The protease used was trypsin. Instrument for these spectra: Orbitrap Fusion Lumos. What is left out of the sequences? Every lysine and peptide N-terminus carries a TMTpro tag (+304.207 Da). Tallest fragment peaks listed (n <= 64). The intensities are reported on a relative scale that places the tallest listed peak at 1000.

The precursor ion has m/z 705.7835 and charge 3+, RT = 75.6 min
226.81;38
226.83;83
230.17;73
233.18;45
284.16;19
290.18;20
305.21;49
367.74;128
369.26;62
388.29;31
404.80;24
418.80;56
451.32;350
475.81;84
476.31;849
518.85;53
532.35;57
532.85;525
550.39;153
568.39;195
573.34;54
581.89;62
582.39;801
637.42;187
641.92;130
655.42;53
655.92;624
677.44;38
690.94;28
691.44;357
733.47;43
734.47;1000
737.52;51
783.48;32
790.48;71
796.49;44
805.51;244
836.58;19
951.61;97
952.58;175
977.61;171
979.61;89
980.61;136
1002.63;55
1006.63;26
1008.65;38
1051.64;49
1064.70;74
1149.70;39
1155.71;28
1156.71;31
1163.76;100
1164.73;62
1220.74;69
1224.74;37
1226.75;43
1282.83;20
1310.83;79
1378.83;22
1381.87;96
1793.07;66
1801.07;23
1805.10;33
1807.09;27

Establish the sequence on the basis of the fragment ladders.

The precursor m/z of 705.7835 at charge 3+ translates to a neutral mass of 2114.329 Da.

y series, read from the C-terminus, beginning at water plus a proton (19.018):
y1 451.32: +432.30 = K(+304.21)
y2 550.39: +99.07 = V
y3 637.42: +87.03 = S
y4 734.47: +97.05 = P
y5 805.51: +71.04 = A
y6 952.58: +147.07 = F
y7 1051.64: +99.06 = V
y8 1164.73: +113.09 = L/I
y10 1378.83: +214.10 = tentatively D + V, order unknown
Interval from the last y ion to the full peptide (MH+): 736.51 = K(+304.21) with the terminal +304.21

The b series goes from the N-terminus, and its starting value is a proton (1.007):
b1 737.52: +736.51 = K(+304.21) with the terminal +304.21
b2 836.58: +99.06 = V
b3 951.61: +115.03 = D
b4 1064.70: +113.09 = L/I
b5 1163.76: +99.06 = V
b6 1310.83: +147.07 = F
b7 1381.87: +71.04 = A

KVDLVFAPSVK matches; calculated mass 2114.328 Da. The ladders do not distinguish L from I.

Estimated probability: 0.99
Annotation:
284.16 internal PSV
305.21 tag ion
367.74 y4++
369.26 b1++
418.80 b2++
451.32 y1
476.31 b3++
532.85 b4++
550.39 y2
582.39 b5++
637.42 y3
655.92 b6++
691.44 b7++
734.47 y4
737.52 b1
783.48 b9++
805.51 y5
836.58 b2
951.61 b3
952.58 y6
1051.64 y7
1064.70 b4
1163.76 b5
1164.73 y8
1282.83 a6
1310.83 b6
1378.83 y10
1381.87 b7